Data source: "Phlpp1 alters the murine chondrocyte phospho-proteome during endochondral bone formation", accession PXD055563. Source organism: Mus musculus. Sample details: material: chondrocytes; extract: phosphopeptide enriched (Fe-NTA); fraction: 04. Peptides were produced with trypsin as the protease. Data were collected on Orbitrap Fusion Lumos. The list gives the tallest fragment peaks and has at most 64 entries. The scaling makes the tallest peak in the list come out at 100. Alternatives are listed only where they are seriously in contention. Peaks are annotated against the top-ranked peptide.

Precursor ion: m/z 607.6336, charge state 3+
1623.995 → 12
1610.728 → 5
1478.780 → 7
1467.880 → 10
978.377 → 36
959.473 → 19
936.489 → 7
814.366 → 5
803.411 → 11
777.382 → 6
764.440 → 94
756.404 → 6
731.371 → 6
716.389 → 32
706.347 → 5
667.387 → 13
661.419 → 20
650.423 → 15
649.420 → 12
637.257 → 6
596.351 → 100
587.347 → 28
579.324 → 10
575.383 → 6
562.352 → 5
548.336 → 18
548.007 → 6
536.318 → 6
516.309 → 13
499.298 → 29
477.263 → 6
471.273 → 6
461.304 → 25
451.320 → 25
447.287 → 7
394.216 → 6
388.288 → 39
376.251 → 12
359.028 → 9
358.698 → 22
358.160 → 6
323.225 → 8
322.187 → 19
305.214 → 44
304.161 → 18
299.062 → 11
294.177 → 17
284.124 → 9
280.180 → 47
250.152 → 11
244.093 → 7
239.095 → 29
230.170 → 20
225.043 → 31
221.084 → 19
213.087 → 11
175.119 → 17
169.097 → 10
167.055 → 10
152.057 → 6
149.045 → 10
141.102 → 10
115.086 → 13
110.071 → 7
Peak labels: 175.119 [y1], 244.093 [int(AGD)], 250.152 [y5²⁺], 284.124 [int(DPA)], 305.214 [intact tag], 376.251 [b1], 447.287 [b2], 499.298 [y5], 516.309 [b3-H3PO4], 579.324 [y6-NH3], 587.347 [b4-H3PO4], 596.351 [y6], 667.387 [y7], 716.389 [b5-H3PO4], 764.440 [y8], 814.366 [b5], 936.489 [y10], 959.473 [b8-H3PO4]
Shortlist:
1. (+304.21)-AAS(+79.97)AEAGDPAPPGAVR	99%
PTMs: a TMTpro tag on the N-terminus and phosphorylation on S3; Calculated mass: 1819.8790 Da; Precursor error: -0.0 ppm; Share of listed intensity explained: 42%; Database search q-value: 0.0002; Protein's organism: Mus musculus; Measured neutral mass: 1819.879 Da